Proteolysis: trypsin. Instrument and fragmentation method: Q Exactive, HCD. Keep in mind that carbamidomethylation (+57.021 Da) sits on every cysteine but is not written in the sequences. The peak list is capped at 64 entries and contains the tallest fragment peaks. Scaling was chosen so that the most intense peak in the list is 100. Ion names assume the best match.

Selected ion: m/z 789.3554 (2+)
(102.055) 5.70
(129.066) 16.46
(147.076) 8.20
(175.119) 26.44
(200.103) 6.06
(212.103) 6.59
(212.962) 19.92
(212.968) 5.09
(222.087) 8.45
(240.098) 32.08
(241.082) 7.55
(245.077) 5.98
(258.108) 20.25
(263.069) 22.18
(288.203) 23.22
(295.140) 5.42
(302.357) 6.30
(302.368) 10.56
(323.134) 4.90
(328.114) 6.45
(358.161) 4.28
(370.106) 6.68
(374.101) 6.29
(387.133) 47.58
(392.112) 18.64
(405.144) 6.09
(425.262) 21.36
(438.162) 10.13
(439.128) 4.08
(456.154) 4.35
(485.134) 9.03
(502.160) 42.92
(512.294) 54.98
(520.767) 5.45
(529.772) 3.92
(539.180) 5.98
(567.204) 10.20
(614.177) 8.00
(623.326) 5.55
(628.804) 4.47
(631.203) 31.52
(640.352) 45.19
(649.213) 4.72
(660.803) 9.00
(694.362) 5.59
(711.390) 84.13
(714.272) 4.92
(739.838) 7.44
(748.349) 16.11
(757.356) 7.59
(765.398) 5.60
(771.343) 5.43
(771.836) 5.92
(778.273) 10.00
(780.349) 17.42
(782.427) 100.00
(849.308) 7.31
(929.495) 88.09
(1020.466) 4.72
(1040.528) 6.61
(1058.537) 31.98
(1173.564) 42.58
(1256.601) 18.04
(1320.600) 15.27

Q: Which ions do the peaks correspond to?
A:
102.06: a(1)
175.12: y(1)
200.10: internal AQ
240.10: b(2)-H2O
241.08: b(2)-NH3
245.08: internal DE
258.11: b(2)
263.07: internal M[Oxidation]D
288.20: y(2)
374.10: internal M[Oxidation]DE-H2O
387.13: b(3)-H2O
392.11: internal M[Oxidation]DE
405.14: b(3)
425.26: y(3)
502.16: b(4)-H2O
512.29: y(4)
520.77: y(9)-H2O(2+)
529.77: y(9)(2+)
539.18: internal M[Oxidation]DEF
623.33: y(5)-NH3
628.80: y(11)-CH4SO(2+)
631.20: b(5)-H2O
640.35: y(5)
649.21: b(5)
660.80: y(11)(2+)
694.36: y(6)-NH3
711.39: y(6)
757.36: precursor-CH4SO(2+)
765.40: y(7)-NH3
778.27: b(6)-H2O
780.35: precursor-H2O(2+)
782.43: y(7)
849.31: b(7)-H2O
929.50: y(8)
1040.53: y(9)-H2O
1058.54: y(9)
1173.56: y(10)
1256.60: y(11)-CH4SO
1320.60: y(11)

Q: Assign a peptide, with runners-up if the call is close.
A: EQM[Oxidation]DEFAAQSHLR
Match confidence: almost certain